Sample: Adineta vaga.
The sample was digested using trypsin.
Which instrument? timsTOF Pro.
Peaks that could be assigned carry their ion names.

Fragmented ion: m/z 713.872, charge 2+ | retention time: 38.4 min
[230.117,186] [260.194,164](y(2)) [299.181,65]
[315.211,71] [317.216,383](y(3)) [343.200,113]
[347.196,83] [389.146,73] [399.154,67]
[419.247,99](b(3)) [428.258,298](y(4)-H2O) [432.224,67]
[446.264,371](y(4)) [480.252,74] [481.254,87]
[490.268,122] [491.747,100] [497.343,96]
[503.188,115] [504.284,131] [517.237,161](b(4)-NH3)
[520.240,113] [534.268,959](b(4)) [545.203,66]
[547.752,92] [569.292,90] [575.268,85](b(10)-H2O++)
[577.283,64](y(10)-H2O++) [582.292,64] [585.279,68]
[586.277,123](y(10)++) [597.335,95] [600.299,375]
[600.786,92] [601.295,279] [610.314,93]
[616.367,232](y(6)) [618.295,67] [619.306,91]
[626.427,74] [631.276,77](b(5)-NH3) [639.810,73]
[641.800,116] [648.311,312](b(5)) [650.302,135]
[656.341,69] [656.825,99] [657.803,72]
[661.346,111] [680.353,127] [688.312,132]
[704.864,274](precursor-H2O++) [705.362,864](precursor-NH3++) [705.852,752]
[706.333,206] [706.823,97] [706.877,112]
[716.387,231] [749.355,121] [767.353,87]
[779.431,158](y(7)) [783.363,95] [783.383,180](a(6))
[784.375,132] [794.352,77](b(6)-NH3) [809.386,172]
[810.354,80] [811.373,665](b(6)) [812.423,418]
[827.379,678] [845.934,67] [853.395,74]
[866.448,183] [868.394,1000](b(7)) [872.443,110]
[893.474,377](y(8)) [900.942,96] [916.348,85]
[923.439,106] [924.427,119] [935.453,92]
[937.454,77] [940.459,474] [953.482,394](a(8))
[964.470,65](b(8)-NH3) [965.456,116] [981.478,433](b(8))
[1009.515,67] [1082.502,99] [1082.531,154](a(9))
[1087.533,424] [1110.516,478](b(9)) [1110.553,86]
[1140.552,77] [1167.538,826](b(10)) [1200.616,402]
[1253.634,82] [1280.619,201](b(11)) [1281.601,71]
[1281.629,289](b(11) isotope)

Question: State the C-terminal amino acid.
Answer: Lysine, K.

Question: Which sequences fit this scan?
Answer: RVYDNYGLEGLK, confident